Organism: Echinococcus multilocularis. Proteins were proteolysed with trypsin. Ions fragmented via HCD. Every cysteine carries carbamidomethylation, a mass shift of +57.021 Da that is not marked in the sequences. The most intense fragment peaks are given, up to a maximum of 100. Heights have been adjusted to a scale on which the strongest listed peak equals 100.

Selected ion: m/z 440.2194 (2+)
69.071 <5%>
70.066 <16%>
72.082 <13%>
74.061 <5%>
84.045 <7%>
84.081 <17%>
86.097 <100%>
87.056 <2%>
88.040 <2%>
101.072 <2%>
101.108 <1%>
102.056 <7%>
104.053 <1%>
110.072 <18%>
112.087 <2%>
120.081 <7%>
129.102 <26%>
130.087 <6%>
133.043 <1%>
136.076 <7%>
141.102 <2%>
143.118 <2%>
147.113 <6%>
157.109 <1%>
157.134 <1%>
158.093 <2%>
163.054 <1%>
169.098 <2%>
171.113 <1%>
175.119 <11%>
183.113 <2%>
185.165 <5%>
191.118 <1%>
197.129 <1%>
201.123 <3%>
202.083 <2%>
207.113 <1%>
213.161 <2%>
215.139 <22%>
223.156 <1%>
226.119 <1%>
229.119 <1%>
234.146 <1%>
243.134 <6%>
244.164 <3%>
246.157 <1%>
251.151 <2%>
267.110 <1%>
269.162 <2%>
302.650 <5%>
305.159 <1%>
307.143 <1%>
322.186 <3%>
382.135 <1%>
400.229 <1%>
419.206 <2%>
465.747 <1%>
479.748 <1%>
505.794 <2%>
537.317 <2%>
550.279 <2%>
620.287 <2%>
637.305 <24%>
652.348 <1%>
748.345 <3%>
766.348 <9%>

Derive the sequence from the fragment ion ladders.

The precursor, m/z 440.2194 with charge state 2+, has neutral mass 878.424 Da.

In the y series, reading runs from the C-terminus and begins at water plus a proton (19.018):
y1 175.119: +156.101 = R
y2 322.186: +147.067 = F
y4 550.279: +228.093 = a gap consistent with D + L/I, or E + V, or M + P, or N + N
y5 637.305: +87.026 = S
y6 766.348: +129.043 = E
Last y ion to whole peptide (MH+): 113.08 = L/I

Together the steps give LES(228.093 Da)FR, with each open stretch written as its mass. L is written for L/I.

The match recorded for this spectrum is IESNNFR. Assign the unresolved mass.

228.093 = NN (calculated 228.086)
Calculated mass 878.425 Da; observed 878.424 Da.

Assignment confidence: 0.99
Identified fragments: {"175.119": "y1+", "322.186": "y2+", "550.279": "y4+", "637.305": "y5+", "766.348": "y6+", "243.134": "b2+", "157.109": "y1-H2O+", "158.093": "y1-NH3+", "305.159": "y2-NH3+", "419.206": "y3-NH3+", "748.345": "y6-H2O+", "215.139": "a2+", "202.083": "internal-SN", "84.045": "imm. E-H2O", "86.097": "imm. L/I", "87.056": "imm. N", "102.056": "imm. E", "112.087": "imm. R-NH3", "120.081": "imm. F"}